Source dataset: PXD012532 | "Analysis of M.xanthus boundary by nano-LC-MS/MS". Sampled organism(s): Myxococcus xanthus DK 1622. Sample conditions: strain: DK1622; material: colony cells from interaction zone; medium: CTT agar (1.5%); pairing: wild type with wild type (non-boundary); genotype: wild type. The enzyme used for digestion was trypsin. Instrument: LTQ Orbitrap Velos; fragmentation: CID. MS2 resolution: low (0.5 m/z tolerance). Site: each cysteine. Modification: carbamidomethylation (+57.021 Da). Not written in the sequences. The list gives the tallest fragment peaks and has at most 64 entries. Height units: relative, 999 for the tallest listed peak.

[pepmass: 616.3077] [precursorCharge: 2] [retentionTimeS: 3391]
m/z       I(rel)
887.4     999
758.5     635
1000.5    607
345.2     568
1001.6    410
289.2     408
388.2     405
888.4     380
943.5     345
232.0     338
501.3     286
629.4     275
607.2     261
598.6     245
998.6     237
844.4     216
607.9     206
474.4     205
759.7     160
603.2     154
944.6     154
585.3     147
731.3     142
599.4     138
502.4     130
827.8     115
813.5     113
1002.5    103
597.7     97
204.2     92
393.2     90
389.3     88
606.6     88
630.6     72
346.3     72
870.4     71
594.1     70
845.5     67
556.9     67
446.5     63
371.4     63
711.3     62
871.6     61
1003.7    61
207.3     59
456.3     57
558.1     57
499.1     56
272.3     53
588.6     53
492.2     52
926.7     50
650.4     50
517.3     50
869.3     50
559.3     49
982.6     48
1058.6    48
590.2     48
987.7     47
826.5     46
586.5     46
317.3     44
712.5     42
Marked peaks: 204.2 a2, 232.0 b2, 289.2 y2, 317.3 a3, 345.2 b3, 388.2 y3, 389.3 y3 isotope, 456.3 b4-H2O, 474.4 b4, 501.3 y4, 502.4 y4 isotope, 585.3 b5-H2O, 586.5 b5-H2O isotope, 603.2 b5, 607.2 prec-H2O^2+, 629.4 y5, 630.6 y5 isotope, 731.3 b6, 758.5 y6, 826.5 b7-H2O, 844.4 b7, 845.5 b7 isotope, 870.4 y7-NH3, 887.4 y7, 888.4 y7 isotope, 943.5 b8, 944.6 b8 isotope, 982.6 y8-H2O, 1000.5 y8, 1001.6 y8 isotope
Likeliest peptide: CAIEEQLVNR
Assignment confidence: 0.80
Not ruled out: CAIEEQIVNR, 0.15
These differ only by I and L, which have the same mass.
Measured neutral mass: 1230.601 Da